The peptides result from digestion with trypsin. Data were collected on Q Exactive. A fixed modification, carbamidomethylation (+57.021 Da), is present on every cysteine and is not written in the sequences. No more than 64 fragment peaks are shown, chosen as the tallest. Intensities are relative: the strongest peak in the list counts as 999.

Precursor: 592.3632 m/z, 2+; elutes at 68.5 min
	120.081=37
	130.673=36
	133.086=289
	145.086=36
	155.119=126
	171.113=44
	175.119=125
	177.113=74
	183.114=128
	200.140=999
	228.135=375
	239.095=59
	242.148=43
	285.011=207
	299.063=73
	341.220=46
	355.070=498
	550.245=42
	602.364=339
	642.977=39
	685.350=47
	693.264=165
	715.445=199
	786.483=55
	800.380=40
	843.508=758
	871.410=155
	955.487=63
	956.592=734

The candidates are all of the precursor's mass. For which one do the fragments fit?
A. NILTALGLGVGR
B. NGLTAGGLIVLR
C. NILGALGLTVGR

Option C: NILGALGLTVGR.

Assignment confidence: 99%
Identified fragments:
m/z 171.113: LG internal
m/z 175.119: y1
m/z 200.140: a2
m/z 228.135: b2
m/z 341.220: b3
m/z 602.364: y6
m/z 715.445: y7
m/z 786.483: y8
m/z 843.508: y9
m/z 956.592: y10